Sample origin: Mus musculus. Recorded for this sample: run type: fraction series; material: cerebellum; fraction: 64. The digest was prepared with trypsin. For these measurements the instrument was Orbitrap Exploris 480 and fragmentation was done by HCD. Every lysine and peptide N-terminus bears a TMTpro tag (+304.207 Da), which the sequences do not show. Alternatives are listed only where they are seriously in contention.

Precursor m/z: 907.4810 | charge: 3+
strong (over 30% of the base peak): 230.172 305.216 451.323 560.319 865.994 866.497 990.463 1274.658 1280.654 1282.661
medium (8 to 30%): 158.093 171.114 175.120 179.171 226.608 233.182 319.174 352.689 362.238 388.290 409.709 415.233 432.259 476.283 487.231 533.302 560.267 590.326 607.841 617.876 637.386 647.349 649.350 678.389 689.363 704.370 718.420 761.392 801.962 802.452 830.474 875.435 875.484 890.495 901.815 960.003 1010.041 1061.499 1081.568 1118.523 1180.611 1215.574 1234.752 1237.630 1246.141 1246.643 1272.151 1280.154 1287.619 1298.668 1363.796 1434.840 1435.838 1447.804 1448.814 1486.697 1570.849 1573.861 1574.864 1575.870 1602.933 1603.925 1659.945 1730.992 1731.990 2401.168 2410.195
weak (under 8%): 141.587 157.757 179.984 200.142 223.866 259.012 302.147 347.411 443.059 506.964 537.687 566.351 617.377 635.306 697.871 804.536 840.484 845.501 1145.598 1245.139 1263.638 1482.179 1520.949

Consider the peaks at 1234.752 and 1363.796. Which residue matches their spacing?
The spacing comes out at 129.044. That corresponds to glutamate (E), residue mass 129.043.

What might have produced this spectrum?
GGGGGGGGGGDAGPAAEKLEQLGSR
Probability: 0.99

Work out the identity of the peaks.
b11 at 990.463, y14^2+i at 866.497, y5 at 560.319, tag ion at 305.216, y14^2 at 865.994, y1 at 175.120, y8^2 at 617.876, b13 at 1118.523, y6 at 689.363, y4 at 432.259, b1 at 362.238, y13^2 at 830.474, y3 at 319.174, b6 at 647.349, parent-NH3^3 at 901.815, y10+i at 1435.838, y7 at 802.452, b5 at 590.326, y13 at 1659.945, b12 at 1061.499, y8 at 1234.752, y12^2 at 801.962, b7 at 704.370, y9 at 1363.796, y14+i at 1731.990, b8 at 761.392, y10 at 1434.840, y12 at 1602.933, b10 at 875.435, b4 at 533.302, y1-NH3 at 158.093, b18^2 at 960.003, y14 at 1730.992, b14 at 1215.574, b17 at 1486.697, y4-NH3 at 415.233, b3 at 476.283, y3-NH3 at 302.147

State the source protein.
Alpha-1,2-mannosyltransferase ALG9 (Alg9, Q8VDI9), residues 12 to 36.

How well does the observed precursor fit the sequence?
The mass error is +2.8 ppm, as the calculated m/z is 907.4784.

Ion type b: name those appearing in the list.
b1, b3, b4, b5, b6, b7, b8, b10, b11, b12, b13, b14, b17 and b18.